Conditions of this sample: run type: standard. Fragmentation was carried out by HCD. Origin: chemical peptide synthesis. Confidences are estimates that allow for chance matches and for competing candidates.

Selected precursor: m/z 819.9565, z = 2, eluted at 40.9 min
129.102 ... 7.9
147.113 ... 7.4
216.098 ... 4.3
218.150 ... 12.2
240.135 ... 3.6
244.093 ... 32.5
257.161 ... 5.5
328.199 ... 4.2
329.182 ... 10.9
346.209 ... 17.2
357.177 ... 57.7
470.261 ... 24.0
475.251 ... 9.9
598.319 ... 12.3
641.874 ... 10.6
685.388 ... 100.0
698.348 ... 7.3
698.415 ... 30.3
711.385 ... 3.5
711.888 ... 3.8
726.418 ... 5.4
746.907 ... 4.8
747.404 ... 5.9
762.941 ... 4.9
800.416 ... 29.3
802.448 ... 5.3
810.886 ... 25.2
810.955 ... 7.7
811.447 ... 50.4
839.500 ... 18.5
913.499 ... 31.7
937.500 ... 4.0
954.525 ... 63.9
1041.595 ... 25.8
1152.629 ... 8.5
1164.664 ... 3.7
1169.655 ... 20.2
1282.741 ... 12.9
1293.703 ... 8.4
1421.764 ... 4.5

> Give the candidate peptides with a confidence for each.
NELLQKLDPLEQAK [99%]

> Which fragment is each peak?
129.102 [y(1)-H2O], 147.113 [y(1)], 216.098 [a(2)], 218.150 [y(2)], 244.093 [b(2)], 257.161 [internal-QK], 328.199 [y(3)-H2O], 329.182 [a(3)], 346.209 [y(3)], 357.177 [b(3)], 470.261 [b(4)], 475.251 [y(4)], 598.319 [b(5)], 641.874 [y(11) 2+], 685.388 [y(6)], 698.415 [y(12) 2+], 711.385 [b(12) 2+], 711.888 [b(12) 2+ iso1], 726.418 [b(6)], 746.907 [b(13) 2+], 747.404 [b(13) 2+ iso1], 762.941 [y(13) 2+], 800.416 [y(7)], 810.955 [parent-H2O 2+], 811.447 [parent-NH3 2+], 839.500 [b(7)], 913.499 [y(8)], 937.500 [b(8)-NH3], 954.525 [b(8)], 1041.595 [y(9)], 1152.629 [y(10)-NH3], 1164.664 [b(10)], 1169.655 [y(10)], 1282.741 [y(11)], 1293.703 [b(11)], 1421.764 [b(12)]

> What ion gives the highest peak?
For m/z 685.388, the assignment is y(6): the last 6 residues (PLEQAK), charge 1+.

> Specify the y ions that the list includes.
y1, y2, y3, y4, y6, y7, y8, y9, y10, y11, y12 and y13.

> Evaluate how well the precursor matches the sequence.
From the calculated m/z, 819.9567, an error of -0.2 ppm follows.

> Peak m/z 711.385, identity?
Ion b(12) 2+ is the peak at m/z 711.385: the first 12 residues (NELLQKLDPLEQ), charge 2+.